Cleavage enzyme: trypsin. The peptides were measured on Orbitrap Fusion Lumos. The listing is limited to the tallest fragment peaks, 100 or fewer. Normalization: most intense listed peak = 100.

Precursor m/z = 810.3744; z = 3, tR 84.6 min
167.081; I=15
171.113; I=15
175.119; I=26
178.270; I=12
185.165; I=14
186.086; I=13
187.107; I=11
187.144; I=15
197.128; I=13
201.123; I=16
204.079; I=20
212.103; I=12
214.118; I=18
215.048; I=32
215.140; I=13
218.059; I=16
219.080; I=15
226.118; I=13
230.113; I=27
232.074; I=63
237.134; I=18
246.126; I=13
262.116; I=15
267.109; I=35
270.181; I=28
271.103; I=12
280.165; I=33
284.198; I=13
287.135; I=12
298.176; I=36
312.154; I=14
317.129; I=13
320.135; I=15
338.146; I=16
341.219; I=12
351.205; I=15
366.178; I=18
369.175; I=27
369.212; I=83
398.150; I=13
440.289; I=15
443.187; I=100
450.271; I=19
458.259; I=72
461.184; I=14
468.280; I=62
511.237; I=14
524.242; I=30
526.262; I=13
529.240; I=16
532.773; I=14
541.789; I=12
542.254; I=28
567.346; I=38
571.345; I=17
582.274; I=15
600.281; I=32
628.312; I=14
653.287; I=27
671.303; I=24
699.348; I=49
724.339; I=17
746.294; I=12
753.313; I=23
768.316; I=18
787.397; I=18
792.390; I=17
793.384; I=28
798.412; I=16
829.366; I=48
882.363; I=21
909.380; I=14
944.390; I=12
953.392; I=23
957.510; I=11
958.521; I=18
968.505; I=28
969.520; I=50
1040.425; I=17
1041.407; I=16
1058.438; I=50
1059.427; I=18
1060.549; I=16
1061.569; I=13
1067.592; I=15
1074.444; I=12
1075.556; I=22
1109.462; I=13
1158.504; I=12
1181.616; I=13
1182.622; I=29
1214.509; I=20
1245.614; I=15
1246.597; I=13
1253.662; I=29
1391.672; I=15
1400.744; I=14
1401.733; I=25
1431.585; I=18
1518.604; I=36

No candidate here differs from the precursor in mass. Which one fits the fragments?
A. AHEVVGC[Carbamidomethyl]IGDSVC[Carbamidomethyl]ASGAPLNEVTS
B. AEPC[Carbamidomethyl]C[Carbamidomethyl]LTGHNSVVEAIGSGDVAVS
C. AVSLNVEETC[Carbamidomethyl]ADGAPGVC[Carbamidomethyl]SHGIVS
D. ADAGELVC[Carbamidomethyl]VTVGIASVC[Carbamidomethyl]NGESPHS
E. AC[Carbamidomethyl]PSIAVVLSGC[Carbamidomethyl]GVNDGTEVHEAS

E
Tally of matched b and y ions: 2 for A, 0 for B, 1 for C, 0 for D and 14 for E.

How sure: 99%
Assigned peaks: 443.19 y4 | 542.25 y5 | 671.30 y6 | 829.37 y8 | 944.39 y9 | 1058.44 y10 | 1214.51 y12 | 1431.59 y14 | 1518.60 y15 | 232.07 b2 | 529.24 b5 | 600.28 b6 | 699.35 b7 | 798.41 b8 | 524.24 y5-H2O | 653.29 y6-H2O | 1040.43 y10-H2O | 1041.41 y10-NH3 | 398.15 b4-H2O | 511.24 b5-H2O | 582.27 b6-H2O | 204.08 a2 | 270.18 internal AVV | 280.17 internal PSI-H2O | 298.18 internal PSI | 320.14 internal HEA-H2O | 338.15 internal HEA | 366.18 internal EVH | 369.21 internal PSIA | 468.28 internal PSIAV | 567.35 internal PSIAVV